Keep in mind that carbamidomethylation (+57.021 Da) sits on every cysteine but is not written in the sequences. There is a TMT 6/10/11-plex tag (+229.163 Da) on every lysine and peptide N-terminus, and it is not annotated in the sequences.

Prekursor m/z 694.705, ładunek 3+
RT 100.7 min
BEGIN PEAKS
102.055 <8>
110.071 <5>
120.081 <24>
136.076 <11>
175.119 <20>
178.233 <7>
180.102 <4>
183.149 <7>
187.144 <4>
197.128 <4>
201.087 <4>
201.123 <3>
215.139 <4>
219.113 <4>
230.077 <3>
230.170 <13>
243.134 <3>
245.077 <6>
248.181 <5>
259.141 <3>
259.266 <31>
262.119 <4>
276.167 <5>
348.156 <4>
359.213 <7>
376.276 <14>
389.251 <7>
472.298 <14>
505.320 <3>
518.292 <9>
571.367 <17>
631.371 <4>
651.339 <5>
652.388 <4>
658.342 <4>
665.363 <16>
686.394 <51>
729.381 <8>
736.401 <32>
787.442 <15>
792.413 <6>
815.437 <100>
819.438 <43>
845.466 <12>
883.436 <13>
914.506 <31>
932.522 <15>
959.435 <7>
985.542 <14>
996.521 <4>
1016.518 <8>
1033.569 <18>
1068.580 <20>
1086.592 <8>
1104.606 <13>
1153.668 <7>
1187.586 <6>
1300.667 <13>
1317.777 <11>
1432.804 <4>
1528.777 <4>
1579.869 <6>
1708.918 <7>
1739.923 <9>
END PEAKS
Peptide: ELVDEVATLM(ox)AFEITR [confident, 99%]
Modifications: oxidation on M10; Molecular formula: C89[13C]4H153N20[15N]O30S; Calculated mass: 2081.0917 Da; Cleavages seen: 15 of 15; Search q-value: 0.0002; Protein: Uracil phosphoribosyltransferase (upp, P39149); Residues: 31-46; Species: Bacillus subtilis; Precursor neutral mass: 2081.093 Da; Order taken from the database: none
Matched peaks: {"b5": 815.44, "b4": 686.39, "y7-64": 819.44, "y6": 736.40, "b6": 914.51, "immonium F": 120.08, "y1": 175.12, "b8-18": 1068.58, "y9-64": 1033.57, "b3": 571.37, "y5": 665.36, "y8-64": 932.52, "a5": 787.44, "b7": 985.54, "b2": 472.30, "y7": 883.44, "y10-64": 1104.61, "intact tag": 230.17, "y4": 518.29, "immonium E": 102.06, "b8": 1086.59, "b1": 359.21, "y3": 389.25, "int DE": 245.08, "y2": 276.17, "y8": 996.52, "int TL": 215.14, "int TL-28": 187.14, "int TL-18": 197.13, "int AF": 219.11, "int AFE": 348.16, "y2-17": 259.14, "int EI": 243.13}

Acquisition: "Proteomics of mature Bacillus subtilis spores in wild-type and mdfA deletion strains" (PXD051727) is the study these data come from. The sample is from Bacillus subtilis PY79. Sample details: strain: PY79; material: mature spores; extract: high pH reversed-phase peptide fraction; fraction: 2. Proteolysis was carried out with trypsin. Note that the instrument was Orbitrap Fusion.